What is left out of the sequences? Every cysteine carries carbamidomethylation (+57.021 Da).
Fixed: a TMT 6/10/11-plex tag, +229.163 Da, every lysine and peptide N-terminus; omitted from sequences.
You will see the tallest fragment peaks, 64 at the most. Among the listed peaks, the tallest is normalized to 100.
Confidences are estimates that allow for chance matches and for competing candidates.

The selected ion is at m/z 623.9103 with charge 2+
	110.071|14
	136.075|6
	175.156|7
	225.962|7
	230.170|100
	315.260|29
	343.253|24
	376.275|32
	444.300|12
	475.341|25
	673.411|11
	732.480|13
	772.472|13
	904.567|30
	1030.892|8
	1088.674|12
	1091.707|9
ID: ITATGVVK (high, 99%)
Precursor error: -0.1 ppm
Matched intensity: 82%
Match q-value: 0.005
Order taken from the database: T4-G5
Peak assignments: 376.275: y1, 475.341: y2, 732.480: y5, 904.567: y7, 343.253: b1, 444.300: b2, 673.411: b5, 772.472: b6, 315.260: a1, 230.170: whole tag

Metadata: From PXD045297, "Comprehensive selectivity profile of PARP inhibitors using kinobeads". The specimen is from Homo sapiens. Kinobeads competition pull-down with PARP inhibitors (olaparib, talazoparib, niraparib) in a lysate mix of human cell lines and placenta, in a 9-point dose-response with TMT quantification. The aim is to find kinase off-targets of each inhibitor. The sample: material: lysate mix of HEK293, K-562, HepG2 cells and placenta; method: kinobeads pull-down, TMT labelled. Digested with trypsin.